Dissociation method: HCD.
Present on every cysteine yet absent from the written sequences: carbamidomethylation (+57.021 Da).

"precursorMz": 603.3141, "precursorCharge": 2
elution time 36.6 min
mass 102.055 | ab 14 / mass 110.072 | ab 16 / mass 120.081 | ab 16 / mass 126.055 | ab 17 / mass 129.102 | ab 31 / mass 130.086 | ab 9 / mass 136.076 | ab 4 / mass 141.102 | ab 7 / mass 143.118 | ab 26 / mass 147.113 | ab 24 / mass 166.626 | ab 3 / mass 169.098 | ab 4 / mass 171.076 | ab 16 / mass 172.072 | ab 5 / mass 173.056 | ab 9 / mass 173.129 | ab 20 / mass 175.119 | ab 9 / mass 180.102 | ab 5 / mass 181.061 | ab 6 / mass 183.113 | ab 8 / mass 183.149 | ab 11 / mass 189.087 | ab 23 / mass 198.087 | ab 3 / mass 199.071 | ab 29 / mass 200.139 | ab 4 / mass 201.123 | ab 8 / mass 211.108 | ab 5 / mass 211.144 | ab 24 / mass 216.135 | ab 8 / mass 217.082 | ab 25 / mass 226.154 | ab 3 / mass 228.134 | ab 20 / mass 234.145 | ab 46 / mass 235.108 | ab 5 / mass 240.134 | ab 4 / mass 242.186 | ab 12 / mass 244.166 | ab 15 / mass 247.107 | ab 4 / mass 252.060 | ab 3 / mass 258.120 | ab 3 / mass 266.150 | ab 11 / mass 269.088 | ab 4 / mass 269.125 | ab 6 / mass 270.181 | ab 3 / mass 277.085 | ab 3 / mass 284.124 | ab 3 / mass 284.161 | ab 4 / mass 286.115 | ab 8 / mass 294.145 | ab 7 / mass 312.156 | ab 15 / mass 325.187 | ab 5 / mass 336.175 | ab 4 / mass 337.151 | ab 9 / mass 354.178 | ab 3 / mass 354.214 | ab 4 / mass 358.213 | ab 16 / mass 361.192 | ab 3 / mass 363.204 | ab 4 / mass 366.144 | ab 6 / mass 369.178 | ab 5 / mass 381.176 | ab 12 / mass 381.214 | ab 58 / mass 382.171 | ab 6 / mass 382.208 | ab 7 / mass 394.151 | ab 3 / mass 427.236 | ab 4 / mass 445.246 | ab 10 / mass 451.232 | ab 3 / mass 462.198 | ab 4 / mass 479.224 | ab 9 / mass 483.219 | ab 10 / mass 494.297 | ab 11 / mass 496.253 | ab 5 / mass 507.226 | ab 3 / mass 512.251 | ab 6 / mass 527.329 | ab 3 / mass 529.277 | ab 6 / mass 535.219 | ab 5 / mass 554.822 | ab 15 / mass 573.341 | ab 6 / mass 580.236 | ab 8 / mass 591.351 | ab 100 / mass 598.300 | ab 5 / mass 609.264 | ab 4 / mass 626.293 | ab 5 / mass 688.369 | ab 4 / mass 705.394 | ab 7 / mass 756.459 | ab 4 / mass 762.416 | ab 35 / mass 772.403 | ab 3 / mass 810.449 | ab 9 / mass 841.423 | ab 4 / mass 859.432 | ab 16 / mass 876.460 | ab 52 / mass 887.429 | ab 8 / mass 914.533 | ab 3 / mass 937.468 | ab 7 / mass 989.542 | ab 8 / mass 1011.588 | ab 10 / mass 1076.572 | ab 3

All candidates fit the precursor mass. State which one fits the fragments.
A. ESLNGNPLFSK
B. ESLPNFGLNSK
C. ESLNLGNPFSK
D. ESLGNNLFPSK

A = ESLNGNPLFSK. Matched b and y ion counts: 11 for A, 6 for B, 8 for C and 8 for D.

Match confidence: 99%
Peak assignments: a1 at 102.055; immonium F at 120.081; y1-H2O at 129.102; y1-NH3 at 130.086; y1 at 147.113; internal-NG at 172.072; internal-SL-CO at 173.129; internal-SL-H2O at 183.113; internal-PL-CO at 183.149; a2 at 189.087; b2-H2O at 199.071; internal-LN-CO at 200.139; internal-SL at 201.123; internal-PL at 211.144; y2-H2O at 216.135; b2 at 217.082; internal-LN at 228.134; y2 at 234.145; internal-FS at 235.108; internal-GNP at 269.125; internal-NGN at 286.115; b3-H2O at 312.156; internal-NPL at 325.187; internal-PLF at 358.213; y3-H2O at 363.204; y3 at 381.214; internal-GNPL at 382.208; internal-PLFS at 445.246; b5-H2O at 483.219; y4 at 494.297; y5-H2O at 573.341; y5 at 591.351; y6-NH3 at 688.369; y6 at 705.394; y7 at 762.416; y8-NH3 at 859.432; y8 at 876.460; y9 at 989.542; y10 at 1076.572